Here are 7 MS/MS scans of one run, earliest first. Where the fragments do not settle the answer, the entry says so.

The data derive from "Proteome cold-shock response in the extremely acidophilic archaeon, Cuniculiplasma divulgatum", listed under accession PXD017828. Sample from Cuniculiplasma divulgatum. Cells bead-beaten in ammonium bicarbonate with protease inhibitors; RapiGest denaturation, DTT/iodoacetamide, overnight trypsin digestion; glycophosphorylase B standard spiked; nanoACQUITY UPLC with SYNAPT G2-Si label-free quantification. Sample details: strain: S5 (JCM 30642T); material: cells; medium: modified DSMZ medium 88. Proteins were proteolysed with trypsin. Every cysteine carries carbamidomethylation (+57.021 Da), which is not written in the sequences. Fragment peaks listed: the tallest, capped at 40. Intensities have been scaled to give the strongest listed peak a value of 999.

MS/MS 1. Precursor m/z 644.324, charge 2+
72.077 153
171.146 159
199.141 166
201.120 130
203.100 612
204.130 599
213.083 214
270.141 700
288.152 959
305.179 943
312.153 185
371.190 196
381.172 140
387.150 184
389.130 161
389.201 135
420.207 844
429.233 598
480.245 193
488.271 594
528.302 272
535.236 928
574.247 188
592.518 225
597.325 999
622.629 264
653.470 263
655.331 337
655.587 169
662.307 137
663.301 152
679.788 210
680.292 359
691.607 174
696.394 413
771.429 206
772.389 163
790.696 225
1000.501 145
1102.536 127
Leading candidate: SVTE[-18.0106]VVVGDDTGK
Reliability: low
Runners-up: SVTEVVVGD[-18.0106]DTGK [very low]
Fragment assignments (first sequence):
72.077 153 none
171.146 159 none
199.141 166 none
201.120 130 none
203.100 612 none
204.130 599 y(2)
213.083 214 none
270.141 700 b(3)-H2O
288.152 959 b(3)
305.179 943 y(3)
312.153 185 internal VTE[-18.0106]
371.190 196 internal VVGD
381.172 140 b(4)-H2O
387.150 184 internal VGDD
389.130 161 internal GDDT
389.201 135 none
420.207 844 y(4)
429.233 598 none
480.245 193 b(5)-H2O
488.271 594 none
528.302 272 none
535.236 928 y(5)
574.247 188 y(6)-H2O
592.518 225 none
597.325 999 b(6)
622.629 264 none
653.470 263 none
655.331 337 none
655.587 169 none
662.307 137 none
663.301 152 none
679.788 210 none
680.292 359 none
691.607 174 none
696.394 413 b(7)
771.429 206 none
772.389 163 y(8)-H2O
790.696 225 none
1000.501 145 y(10)
1102.536 127 none

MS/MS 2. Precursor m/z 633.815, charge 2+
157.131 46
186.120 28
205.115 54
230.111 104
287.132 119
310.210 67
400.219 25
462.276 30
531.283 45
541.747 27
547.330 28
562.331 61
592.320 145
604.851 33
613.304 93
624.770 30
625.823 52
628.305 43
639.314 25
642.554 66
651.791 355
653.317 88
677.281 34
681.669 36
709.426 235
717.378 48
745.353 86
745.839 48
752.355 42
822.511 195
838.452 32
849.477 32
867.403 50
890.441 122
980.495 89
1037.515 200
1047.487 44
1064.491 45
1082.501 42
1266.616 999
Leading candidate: ALMEIHGDIGPN
Reliability: low
Runners-up: nothing close
Fragment assignments:
157.131 46 a(2)
186.120 28 none
205.115 54 none
230.111 104 y(2)
287.132 119 y(3)
310.210 67 none
400.219 25 y(4)
462.276 30 none
531.283 45 none
541.747 27 y(10)^2+
547.330 28 none
562.331 61 none
592.320 145 none
604.851 33 none
613.304 93 none
624.770 30 none
625.823 52 none
628.305 43 none
639.314 25 none
642.554 66 none
651.791 355 none
653.317 88 none
677.281 34 none
681.669 36 none
709.426 235 none
717.378 48 none
745.353 86 none
745.839 48 none
752.355 42 none
822.511 195 none
838.452 32 none
849.477 32 none
867.403 50 b(8)
890.441 122 none
980.495 89 b(9)
1037.515 200 b(10)
1047.487 44 none
1064.491 45 y(10)-H2O
1082.501 42 y(10)
1266.616 999 precursor

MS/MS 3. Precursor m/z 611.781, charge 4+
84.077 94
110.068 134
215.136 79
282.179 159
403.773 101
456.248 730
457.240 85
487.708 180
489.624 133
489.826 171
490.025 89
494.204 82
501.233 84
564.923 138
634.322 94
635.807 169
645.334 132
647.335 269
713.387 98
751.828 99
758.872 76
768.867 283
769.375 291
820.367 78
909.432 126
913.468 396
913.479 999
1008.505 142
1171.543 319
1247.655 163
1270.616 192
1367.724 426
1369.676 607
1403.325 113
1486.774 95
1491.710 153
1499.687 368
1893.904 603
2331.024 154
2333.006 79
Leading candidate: unidentified

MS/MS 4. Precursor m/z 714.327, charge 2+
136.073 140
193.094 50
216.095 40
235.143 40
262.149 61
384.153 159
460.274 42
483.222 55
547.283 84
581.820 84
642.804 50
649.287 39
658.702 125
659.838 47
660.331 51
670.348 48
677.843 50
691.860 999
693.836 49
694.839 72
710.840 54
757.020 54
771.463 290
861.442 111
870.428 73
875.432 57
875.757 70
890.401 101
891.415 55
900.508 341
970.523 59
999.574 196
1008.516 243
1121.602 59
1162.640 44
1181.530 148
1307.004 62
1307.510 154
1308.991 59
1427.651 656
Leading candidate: VRNEDEFYQDL
Reliability: low
Runners-up: nothing close
Fragment assignments:
136.073 140 imm. Y
193.094 50 none
216.095 40 none
235.143 40 none
262.149 61 none
384.153 159 none
460.274 42 none
483.222 55 none
547.283 84 none
581.820 84 none
642.804 50 none
649.287 39 none
658.702 125 none
659.838 47 none
660.331 51 none
670.348 48 none
677.843 50 none
691.860 999 none
693.836 49 none
694.839 72 none
710.840 54 none
757.020 54 none
771.463 290 none
861.442 111 none
870.428 73 none
875.432 57 none
875.757 70 none
890.401 101 b(7)
891.415 55 none
900.508 341 none
970.523 59 none
999.574 196 none
1008.516 243 none
1121.602 59 none
1162.640 44 none
1181.530 148 b(9)
1307.004 62 none
1307.510 154 none
1308.991 59 none
1427.651 656 precursor

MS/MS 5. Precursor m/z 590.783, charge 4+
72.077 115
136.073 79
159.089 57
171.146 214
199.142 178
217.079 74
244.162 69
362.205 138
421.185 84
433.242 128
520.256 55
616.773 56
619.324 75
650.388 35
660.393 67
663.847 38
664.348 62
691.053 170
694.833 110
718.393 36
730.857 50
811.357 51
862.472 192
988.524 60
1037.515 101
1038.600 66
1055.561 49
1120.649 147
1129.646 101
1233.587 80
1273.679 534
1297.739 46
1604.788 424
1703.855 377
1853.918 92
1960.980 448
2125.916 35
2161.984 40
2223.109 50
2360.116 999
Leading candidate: VVYAWVSEDPGKEPDYQVIK with a calcium ion in place of two protons (+37.947 Da) (unlocalised)
Reliability: low
Runners-up: nothing close
Fragment assignments:
72.077 115 none
136.073 79 imm. Y
159.089 57 imm. W
171.146 214 a(2)
199.142 178 b(2)
217.079 74 none
244.162 69 y(4)^2+
362.205 138 b(3)
421.185 84 internal YAW
433.242 128 b(4)
520.256 55 internal VYAW
616.773 56 none
619.324 75 b(5)
650.388 35 y(5)
660.393 67 none
663.847 38 none
664.348 62 none
691.053 170 none
694.833 110 none
718.393 36 b(6)
730.857 50 none
811.357 51 none
862.472 192 y(7)
988.524 60 none
1037.515 101 none
1038.600 66 none
1055.561 49 none
1120.649 147 none
1129.646 101 none
1233.587 80 none
1273.679 534 y(11)
1297.739 46 none
1604.788 424 none
1703.855 377 none
1853.918 92 none
1960.980 448 none
2125.916 35 none
2161.984 40 y(18)
2223.109 50 none
2360.116 999 precursor

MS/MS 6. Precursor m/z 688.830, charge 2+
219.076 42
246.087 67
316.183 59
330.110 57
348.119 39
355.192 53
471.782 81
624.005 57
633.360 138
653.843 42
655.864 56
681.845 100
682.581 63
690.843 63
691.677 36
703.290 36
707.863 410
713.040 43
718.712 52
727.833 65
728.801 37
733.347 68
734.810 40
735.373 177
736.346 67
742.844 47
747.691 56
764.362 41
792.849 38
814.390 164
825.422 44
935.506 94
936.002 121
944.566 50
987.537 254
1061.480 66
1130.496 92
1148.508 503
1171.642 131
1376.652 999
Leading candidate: AHIDEFNSFSPL
Reliability: very low
Runners-up: nothing close
Fragment assignments:
219.076 42 none
246.087 67 none
316.183 59 y(3)
330.110 57 none
348.119 39 none
355.192 53 none
471.782 81 none
624.005 57 none
633.360 138 none
653.843 42 none
655.864 56 none
681.845 100 none
682.581 63 none
690.843 63 none
691.677 36 none
703.290 36 none
707.863 410 none
713.040 43 none
718.712 52 none
727.833 65 none
728.801 37 none
733.347 68 none
734.810 40 none
735.373 177 none
736.346 67 none
742.844 47 none
747.691 56 none
764.362 41 none
792.849 38 none
814.390 164 none
825.422 44 none
935.506 94 none
936.002 121 none
944.566 50 none
987.537 254 none
1061.480 66 b(9)
1130.496 92 b(10)-H2O
1148.508 503 b(10)
1171.642 131 none
1376.652 999 precursor

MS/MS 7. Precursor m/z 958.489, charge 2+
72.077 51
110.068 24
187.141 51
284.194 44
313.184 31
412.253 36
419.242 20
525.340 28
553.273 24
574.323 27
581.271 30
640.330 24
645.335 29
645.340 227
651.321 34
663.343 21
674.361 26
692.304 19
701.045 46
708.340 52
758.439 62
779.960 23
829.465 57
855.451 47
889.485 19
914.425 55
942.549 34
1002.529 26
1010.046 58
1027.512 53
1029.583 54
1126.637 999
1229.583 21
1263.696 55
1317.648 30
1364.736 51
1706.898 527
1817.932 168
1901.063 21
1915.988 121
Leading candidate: LREN[+0.9840]GLDDIMAIATASPK
Reliability: medium
Runners-up: nothing close
Fragment assignments:
72.077 51 none
110.068 24 none
187.141 51 none
284.194 44 none
313.184 31 y(3)-H2O
412.253 36 none
419.242 20 none
525.340 28 none
553.273 24 b(5)-H2O
574.323 27 y(6)
581.271 30 none
640.330 24 none
645.335 29 none
645.340 227 none
651.321 34 none
663.343 21 none
674.361 26 none
692.304 19 none
701.045 46 none
708.340 52 none
758.439 62 y(8)
779.960 23 none
829.465 57 none
855.451 47 none
889.485 19 y(9)
914.425 55 b(8)
942.549 34 none
1002.529 26 none
1010.046 58 none
1027.512 53 b(9)
1029.583 54 none
1126.637 999 none
1229.583 21 b(11)
1263.696 55 none
1317.648 30 none
1364.736 51 none
1706.898 527 none
1817.932 168 none
1901.063 21 none
1915.988 121 precursor